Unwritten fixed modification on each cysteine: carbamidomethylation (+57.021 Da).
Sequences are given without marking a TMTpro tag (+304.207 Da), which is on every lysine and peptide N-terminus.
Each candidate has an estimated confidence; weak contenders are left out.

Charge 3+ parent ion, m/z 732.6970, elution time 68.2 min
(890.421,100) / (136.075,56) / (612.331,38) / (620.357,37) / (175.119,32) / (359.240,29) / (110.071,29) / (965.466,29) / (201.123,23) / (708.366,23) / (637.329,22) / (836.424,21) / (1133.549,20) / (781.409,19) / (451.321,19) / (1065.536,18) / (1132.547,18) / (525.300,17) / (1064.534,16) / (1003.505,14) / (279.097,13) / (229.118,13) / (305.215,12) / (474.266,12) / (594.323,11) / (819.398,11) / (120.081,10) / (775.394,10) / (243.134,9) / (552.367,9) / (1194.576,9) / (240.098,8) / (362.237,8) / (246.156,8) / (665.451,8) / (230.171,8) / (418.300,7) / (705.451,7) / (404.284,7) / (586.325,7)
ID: GYSYDLEVEQAYDLAR (prob. 99%)
Modified residues: only the fixed ones
Elemental formula: C92[13C]7H147N21[15N]2O33
Calculated mass: 2195.0707 Da
Explained intensity: 76%
Cleavages seen: 15 of 15
Protein: Proteasome subunit beta type-5 (PSMB5, P28074)
Taxon: Homo sapiens
Measured neutral mass: 2195.069 Da
Peak identities:
  175.12 y1 +R
  246.16 y2 +A
  359.24 y3 +L
  474.27 y4 +D
  637.33 y5 +Y
  708.37 y6 +A
  836.42 y7 +Q
  965.47 y8 +E
  1064.53 y9 +V
  362.24 b1 +G
  525.30 b2 +Y
  612.33 b3 +S
  775.39 b4 +Y
  890.42 b5 +D
  1003.51 b6 +L
  1132.55 b7 +E
  819.40 y7-NH3
  594.32 b3-H2O
  201.12 DL-CO internal
  229.12 DL internal
  243.13 LE internal
  279.10 YD internal
  136.08 Imm-Y
  305.22 whole tag
  1065.54 y9 M+1
  1133.55 b7 M+1

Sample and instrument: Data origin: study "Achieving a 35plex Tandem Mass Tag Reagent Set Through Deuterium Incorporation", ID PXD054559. The sample under study is from Homo sapiens. Enzymatic digestion was performed using trypsin. Fragmentation | HCD.